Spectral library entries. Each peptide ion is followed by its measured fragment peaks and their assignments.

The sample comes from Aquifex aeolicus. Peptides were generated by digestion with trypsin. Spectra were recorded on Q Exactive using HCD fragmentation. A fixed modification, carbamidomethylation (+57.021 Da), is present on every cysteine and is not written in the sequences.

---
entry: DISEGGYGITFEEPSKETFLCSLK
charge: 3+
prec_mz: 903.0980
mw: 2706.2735
mzs: [156.102, 183.112, 189.087, 199.071, 201.123, 217.081, 229.118, 274.102, 298.139, 316.149, 335.134, 347.228, 427.181, 446.165, 507.264, 598.331, 620.345, 655.346, 857.926, 858.424, 868.463, 908.443, 964.987, 965.482, 993.497, 997.503, 1075.025, 1075.527, 1103.540, 1132.049, 1196.567, 1212.639, 1240.095, 1240.588, 1249.622, 1309.679, 1438.722, 1567.761, 1714.837, 1815.881]
intensities: [4, 4, 8, 3, 100, 12, 28, 6, 10, 9, 4, 6, 4, 3, 7, 5, 4, 6, 5, 7, 5, 23, 4, 7, 21, 5, 7, 11, 8, 27, 8, 3, 22, 36, 7, 29, 9, 8, 7, 11]
ion: [null, null, "int SE-CO", "int SE-H2O", "a2", "int SE", "b2", "int SEG", "b3-H2O", "b3", "int GGYG", "y3", "b4-H2O", null, "y4", null, "y5", "y11++", "y14++", "y14++ isotope", "y7", "y15++", "y16++", "y16++ isotope", "y17++", "y8", "y18++", "y18++ isotope", "y19++", "y20++", "y21++", "y10", "y22++", "y22++ isotope", null, "y11", "y12", "y13", "y14", "y15"]
Conf.: 0.99

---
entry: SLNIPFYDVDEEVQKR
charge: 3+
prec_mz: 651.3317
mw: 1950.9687
mzs: [155.081, 173.128, 175.119, 200.139, 201.123, 205.097, 217.133, 228.134, 229.118, 244.165, 245.128, 260.196, 304.166, 315.165, 359.028, 365.219, 437.214, 523.214, 640.806, 679.341, 714.344, 754.359, 762.868, 785.489, 788.428, 808.381, 811.373, 867.445, 879.421, 903.454, 943.556, 958.438, 996.485, 998.501, 1002.522, 1014.593, 1117.547, 1152.579, 1153.580, 1280.604]
intensities: [23, 87, 13, 35, 59, 43, 29, 14, 21, 36, 28, 16, 14, 51, 15, 13, 20, 21, 14, 21, 16, 49, 100, 18, 14, 26, 22, 41, 35, 27, 16, 44, 44, 14, 19, 17, 25, 15, 16, 37]
ion: [null, "a2", "y1", "int LN-CO", "b2", null, "int PF-CO", "int LN", "int EV", null, "int PF", null, null, "b3", null, null, null, "int PFYD", "y10++", null, "y11++", "y12-NH3++", "y12++", null, "y6", null, null, null, null, "y7", null, null, null, null, "y8", null, "y9", null, null, "y10"]
Conf.: 0.99